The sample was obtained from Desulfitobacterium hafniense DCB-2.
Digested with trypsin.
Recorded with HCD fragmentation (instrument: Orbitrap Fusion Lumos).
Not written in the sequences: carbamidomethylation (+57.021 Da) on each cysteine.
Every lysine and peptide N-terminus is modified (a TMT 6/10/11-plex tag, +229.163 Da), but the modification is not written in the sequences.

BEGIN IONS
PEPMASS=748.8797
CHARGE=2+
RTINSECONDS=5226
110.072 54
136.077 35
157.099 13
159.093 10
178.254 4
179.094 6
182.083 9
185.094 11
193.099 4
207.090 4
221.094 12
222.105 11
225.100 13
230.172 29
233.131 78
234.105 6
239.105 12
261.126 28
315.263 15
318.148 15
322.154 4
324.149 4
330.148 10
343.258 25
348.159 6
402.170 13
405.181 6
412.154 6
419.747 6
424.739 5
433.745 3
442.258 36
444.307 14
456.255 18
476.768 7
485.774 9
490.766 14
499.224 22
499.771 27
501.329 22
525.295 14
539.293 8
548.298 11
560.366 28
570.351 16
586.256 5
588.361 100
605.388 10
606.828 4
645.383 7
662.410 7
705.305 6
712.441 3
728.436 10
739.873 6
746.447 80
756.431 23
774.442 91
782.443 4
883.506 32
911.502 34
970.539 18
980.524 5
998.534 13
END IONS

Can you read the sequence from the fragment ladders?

For precursor m/z 748.8797 and charge 2+: neutral mass 1495.745 Da.

From a start of water plus a proton (19.018), the y ions read from the C-terminal end:
y1 182.083: +163.065 = Y
y2 239.105: +57.022 = G
y3 402.170: +163.065 = Y
y4 499.224: +97.054 = P
y5 586.256: +87.032 = S
From the last y ion to the whole peptide (MH+): 910.50 = an unread stretch

b ions: N-terminus first, starting mass one proton (1.007):
b1 343.258: +342.251 = L/I with the terminal +229.16
b2 444.307: +101.049 = T
b3 501.329: +57.022 = G
b4 588.361: +87.032 = S
b5 774.442: +186.081 = W
b6 911.502: +137.060 = H
b7 998.534: +87.032 = S

The peptide that matches is ITGSWHSPYGY, with a calculated mass of 1495.730 Da. The ladders do not distinguish L from I.

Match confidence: 99%
Peak annotations: 588.361 is b4; 774.442 is b5; 746.447 is a5; 233.131 is PY-CO internal; 110.072 is imm. H; 136.077 is imm. Y; 911.502 is b6; 883.506 is a6; 230.172 is intact tag; 261.126 is PY internal; 560.366 is a4; 499.771 is b7++; 343.258 is b1; 756.431 is b5-H2O; 499.224 is y4; 501.329 is b3; 456.255 is b6++; 970.539 is a7; 570.351 is b4-H2O; 315.263 is a1; 318.148 is PYG internal; 444.307 is b2; 490.766 is b7-H2O++; 998.534 is b7; 402.170 is y3; 157.099 is SP-CO internal; 225.100 is HS internal; 221.094 is y2-H2O; 239.105 is y2; 185.094 is SP internal; 548.298 is b8++; 159.093 is imm. W; 330.148 is SPY-H2O internal; 182.083 is y1; 539.293 is b8-H2O++; 705.305 is y6-H2O; 739.873 is precursor-H2O++; 405.181 is SPYG internal; 348.159 is SPY internal; 586.256 is y5; 980.524 is b7-H2O; 322.154 is HSP internal; 324.149 is WH internal; 207.090 is HS-H2O internal